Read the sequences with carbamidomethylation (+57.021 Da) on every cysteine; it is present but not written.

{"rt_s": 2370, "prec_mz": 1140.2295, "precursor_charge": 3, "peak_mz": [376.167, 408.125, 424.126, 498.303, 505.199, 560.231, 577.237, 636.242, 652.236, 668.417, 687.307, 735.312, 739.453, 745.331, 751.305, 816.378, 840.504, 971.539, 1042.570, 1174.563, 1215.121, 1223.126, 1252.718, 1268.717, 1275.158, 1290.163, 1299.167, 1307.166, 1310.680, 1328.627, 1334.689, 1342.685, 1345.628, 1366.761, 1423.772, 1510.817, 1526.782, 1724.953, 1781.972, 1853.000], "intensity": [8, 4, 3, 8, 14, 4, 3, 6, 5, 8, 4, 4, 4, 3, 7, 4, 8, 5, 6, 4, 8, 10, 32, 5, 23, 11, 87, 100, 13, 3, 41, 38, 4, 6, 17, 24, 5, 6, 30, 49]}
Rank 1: DIM(ox)EMVAPAGPM(ox)YQAGTLSGNPLAMTAGIHTLK, probability 0.65 / DIM(ox)EM(ox)VAPAGPMYQAGTLSGNPLAMTAGIHTLK, probability 0.30
Neutral mass: 3417.667 Da
Ions assigned for the leading candidate:
  1307.166 y(26)++
  1853.000 y(19)
  1342.685 y(27)++
  1252.718 y(12)
  1781.972 y(18)
  1510.817 y(15)
  1423.772 y(14)
  505.199 b(4)
  1223.126 y(24)++
  498.303 y(4)
  668.417 y(6)
  840.504 y(8)
  1042.570 y(10)
  1724.953 y(17)
  636.242 b(5)
  1366.761 y(13)
  971.539 y(9)
  739.453 y(7)
  735.312 b(6)

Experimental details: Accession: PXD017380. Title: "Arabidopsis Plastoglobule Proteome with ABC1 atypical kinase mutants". Taxon: Arabidopsis thaliana. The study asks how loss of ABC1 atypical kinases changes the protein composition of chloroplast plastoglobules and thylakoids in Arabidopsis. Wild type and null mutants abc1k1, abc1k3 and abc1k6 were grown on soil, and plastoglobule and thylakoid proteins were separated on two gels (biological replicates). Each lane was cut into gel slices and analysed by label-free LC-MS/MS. The sample: strain: Col-0; time: 2.5 weeks growth; medium: soil, 16 hour photoperiod. The proteins were cleaved with trypsin. The mass spectrometer used for acquisition was Q Exactive.